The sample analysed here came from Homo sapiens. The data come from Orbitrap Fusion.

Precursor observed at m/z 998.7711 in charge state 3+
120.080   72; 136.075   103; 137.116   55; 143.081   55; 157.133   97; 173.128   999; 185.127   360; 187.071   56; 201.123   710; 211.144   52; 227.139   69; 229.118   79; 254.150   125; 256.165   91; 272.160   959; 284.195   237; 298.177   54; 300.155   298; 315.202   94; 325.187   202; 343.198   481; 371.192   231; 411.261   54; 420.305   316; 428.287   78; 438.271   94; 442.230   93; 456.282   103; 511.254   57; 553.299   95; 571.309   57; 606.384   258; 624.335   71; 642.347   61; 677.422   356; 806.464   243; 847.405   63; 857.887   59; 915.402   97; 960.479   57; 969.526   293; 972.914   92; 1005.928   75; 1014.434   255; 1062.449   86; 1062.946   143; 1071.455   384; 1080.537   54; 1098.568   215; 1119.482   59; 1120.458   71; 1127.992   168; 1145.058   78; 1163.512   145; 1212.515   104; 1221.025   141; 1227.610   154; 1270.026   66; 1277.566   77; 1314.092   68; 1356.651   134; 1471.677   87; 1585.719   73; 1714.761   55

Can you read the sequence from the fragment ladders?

The neutral mass is 2993.291 Da for the 3+ precursor at m/z 998.7711.

y ladder, starting at 19.018 for water plus a proton, read from the C-terminus:
y1 185.127: +166.109 = R(+10.01)
y2 284.195: +99.068 = V
y3 420.305: +136.110 = K(+8.01)
y4 606.384: +186.079 = W
y5 677.422: +71.038 = A
y6 806.464: +129.042 = E
y7 969.526: +163.062 = Y
y8 1098.568: +129.042 = E
y9 1227.610: +129.042 = E
y10 1356.651: +129.041 = E
y11 1471.677: +115.026 = D
y12 1585.719: +114.042 = N
y13 1714.761: +129.042 = E
Final y -> MH+: 1279.54 = a gap (residues unknown)

b ladder, read from the N-terminal end, beginning with a proton (1.007):
b2 201.123: +200.116 = possibly L/I + S, or T + V (order not shown)
b3 272.160: +71.037 = A
b4 343.198: +71.038 = A
b5 456.282: +113.084 = L/I
b6 571.309: +115.027 = D
b7 642.347: +71.038 = A

Given the precursor mass, the b ion at 642.347 and the y ion at 1714.761 break bonds that are 638.20 apart: a gap (residues unknown)

That gives [gap 200.116]AALDA[gap 638.20]ENDEEEYEAWK(+8)VR(+10); these steps do not settle the rest. Each L may be isoleucine.

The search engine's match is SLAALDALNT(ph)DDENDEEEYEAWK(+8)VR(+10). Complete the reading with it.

200.116 = SL (calculated 200.116)
638.20 = LNT(ph)DD (calculated 638.195)
Peptide mass: 2993.293 Da (calculated).

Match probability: 99%
Assignments:
136.075 → Y immonium
143.081 → int AA
173.128 → a2
185.127 → y1
187.071 → int DA
201.123 → b2
229.118 → int LD
254.150 → b3-H2O
256.165 → int LAA
272.160 → b3
284.195 → y2
300.155 → int ALD
315.202 → a4
325.187 → b4-H2O
343.198 → b4
371.192 → int AALD
420.305 → y3
428.287 → a5
438.271 → b5-H2O
456.282 → b5
553.299 → b6-H2O
571.309 → b6
606.384 → y4
624.335 → b7-H2O
642.347 → b7
677.422 → y5
806.464 → y6
857.887 → y13++
915.402 → y14++
969.526 → y7
972.914 → y15++
1014.434 → y16-H3PO4++
1071.455 → y17-H3PO4++
1098.568 → y8
1127.992 → y18-H3PO4++
1163.512 → y19-H3PO4++
1221.025 → y20-H3PO4++
1227.610 → y9
1270.026 → y20++
1277.566 → y21-H3PO4++
1356.651 → y10
1471.677 → y11
1585.719 → y12
1714.761 → y13